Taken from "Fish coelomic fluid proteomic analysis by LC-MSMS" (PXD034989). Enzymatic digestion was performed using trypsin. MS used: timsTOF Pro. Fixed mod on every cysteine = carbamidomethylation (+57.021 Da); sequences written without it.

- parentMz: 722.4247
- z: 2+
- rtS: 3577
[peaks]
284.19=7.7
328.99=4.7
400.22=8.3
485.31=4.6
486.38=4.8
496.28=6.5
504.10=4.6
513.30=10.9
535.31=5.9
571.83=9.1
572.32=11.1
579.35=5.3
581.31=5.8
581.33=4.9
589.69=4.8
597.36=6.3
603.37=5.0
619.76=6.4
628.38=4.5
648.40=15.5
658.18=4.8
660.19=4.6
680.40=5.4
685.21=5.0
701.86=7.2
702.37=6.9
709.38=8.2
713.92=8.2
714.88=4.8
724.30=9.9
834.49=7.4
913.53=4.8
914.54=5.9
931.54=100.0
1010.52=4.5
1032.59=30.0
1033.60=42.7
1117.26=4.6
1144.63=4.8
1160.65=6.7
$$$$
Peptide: AVIQTPSVLTVSTK
Reliability: probable
Mods: none
Theoretical neutral mass: 1442.8344 Da
Mass error: +0.3 ppm
Bond coverage: 6 of 13
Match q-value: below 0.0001
Measured neutral mass: 1442.835 Da
Annotated peaks: 284.19: b3, 485.31: a5, 496.28: b5-NH3, 513.30: b5, 535.31: y5, 571.83: y11-H2O++, 572.32: y11-NH3++, 597.36: int PSVLTV, 648.40: y6, 713.92: parent-NH3++, 834.49: y8, 913.53: y9-H2O, 931.54: y9, 1032.59: y10, 1160.65: y11